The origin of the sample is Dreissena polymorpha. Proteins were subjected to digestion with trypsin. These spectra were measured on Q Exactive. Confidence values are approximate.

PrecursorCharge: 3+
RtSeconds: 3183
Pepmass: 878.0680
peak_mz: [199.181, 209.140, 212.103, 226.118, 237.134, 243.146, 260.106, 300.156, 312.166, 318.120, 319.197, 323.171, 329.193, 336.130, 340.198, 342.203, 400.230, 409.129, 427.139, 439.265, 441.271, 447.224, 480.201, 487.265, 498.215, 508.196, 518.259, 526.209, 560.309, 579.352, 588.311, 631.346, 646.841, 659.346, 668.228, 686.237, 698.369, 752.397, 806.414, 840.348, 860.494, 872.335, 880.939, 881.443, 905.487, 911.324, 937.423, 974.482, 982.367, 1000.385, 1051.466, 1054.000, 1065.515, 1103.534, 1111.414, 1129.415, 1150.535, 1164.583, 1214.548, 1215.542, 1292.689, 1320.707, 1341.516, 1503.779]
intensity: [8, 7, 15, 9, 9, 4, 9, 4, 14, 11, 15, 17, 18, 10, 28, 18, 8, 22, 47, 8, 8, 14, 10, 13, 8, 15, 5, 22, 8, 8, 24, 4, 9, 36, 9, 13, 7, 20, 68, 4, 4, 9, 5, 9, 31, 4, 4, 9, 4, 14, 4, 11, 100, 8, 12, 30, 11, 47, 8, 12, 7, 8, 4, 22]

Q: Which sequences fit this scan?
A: EC(cam)HVC(cam)WGAEPNKVC(cam)VFATSAPGR (almost certain, 99%)

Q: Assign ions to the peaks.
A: 209.140 int. HV-CO | 212.103 int. PN | 226.118 int. APG | 237.134 int. HV | 243.146 int. NK | 260.106 int. VC(cam) | 312.166 y3-NH3 | 329.193 y3 | 340.198 int. PNK | 400.230 y4 | 409.129 b3-H2O | 427.139 b3 | 439.265 int. PNKV | 487.265 y5 | 498.215 a4 | 508.196 b4-H2O | 526.209 b4 | 588.311 y6 | 646.841 y12++ | 659.346 y7 | 668.228 b5-H2O | 686.237 b5 | 698.369 int. PNKVC(cam)V | 752.397 y14++ | 806.414 y8 | 880.939 y17++ | 881.443 y17++ iso1 | 905.487 y9 | 911.324 b7-H2O | 982.367 b8-H2O | 1000.385 b8 | 1054.000 y19++ | 1065.515 y10 | 1103.534 y20++ | 1111.414 b9-H2O | 1129.415 b9 | 1164.583 y11 | 1292.689 y12 | 1503.779 y14

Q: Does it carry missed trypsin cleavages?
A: Yes, 1; the enzyme did not cut after K12.